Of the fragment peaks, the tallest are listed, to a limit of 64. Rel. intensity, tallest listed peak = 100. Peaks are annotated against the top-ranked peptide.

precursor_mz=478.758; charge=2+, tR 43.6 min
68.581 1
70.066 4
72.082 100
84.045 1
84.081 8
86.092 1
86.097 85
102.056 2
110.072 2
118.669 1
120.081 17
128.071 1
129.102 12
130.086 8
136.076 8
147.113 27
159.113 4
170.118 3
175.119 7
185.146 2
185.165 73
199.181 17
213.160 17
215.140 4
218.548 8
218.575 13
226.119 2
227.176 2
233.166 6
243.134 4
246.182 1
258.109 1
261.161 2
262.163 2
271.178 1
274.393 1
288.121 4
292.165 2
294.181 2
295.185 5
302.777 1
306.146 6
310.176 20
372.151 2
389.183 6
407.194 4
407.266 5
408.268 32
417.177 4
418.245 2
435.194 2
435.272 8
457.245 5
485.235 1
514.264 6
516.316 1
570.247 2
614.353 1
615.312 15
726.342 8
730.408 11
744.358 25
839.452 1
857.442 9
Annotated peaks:
y1 +K 147.113
y2 +Y 310.176
y3 +F 457.245
y4 +G 514.264
y5 +T 615.312
y6 +E 744.358
y7 +L 857.442
b2 +VL 213.160
y1-H2O 129.102
y1-NH3 130.086
y2-H2O 292.165
y6-H2O 726.342
a2 185.165
LE-CO internal 215.140
LE internal 243.134
ETG internal 288.121
TGF internal 306.146
imm. V 72.082
imm. E-H2O 84.045
imm. K-NH3 84.081
imm. L/I 86.097
imm. E 102.056
imm. F 120.081
imm. Y 136.076
Peptide candidates: {"VLETGFYK": "99%"}
Modifications: none; Elemental formula: C46H69N9O13; Calculated monoisotopic mass: 955.5015 Da; Backbone bonds with an ion: 7 of 7; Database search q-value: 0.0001; Taxon: Drosophila melanogaster

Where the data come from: The analysed material came from Drosophila melanogaster. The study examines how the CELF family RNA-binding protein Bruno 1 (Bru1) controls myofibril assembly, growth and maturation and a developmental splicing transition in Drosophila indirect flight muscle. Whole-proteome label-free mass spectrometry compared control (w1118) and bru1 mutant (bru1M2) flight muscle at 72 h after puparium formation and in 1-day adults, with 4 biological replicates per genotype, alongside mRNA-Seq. Recorded for this sample: material: flight muscle. Enzymatic digestion was performed using trypsin. Instrument = Q Exactive HF; fragmentation = HCD.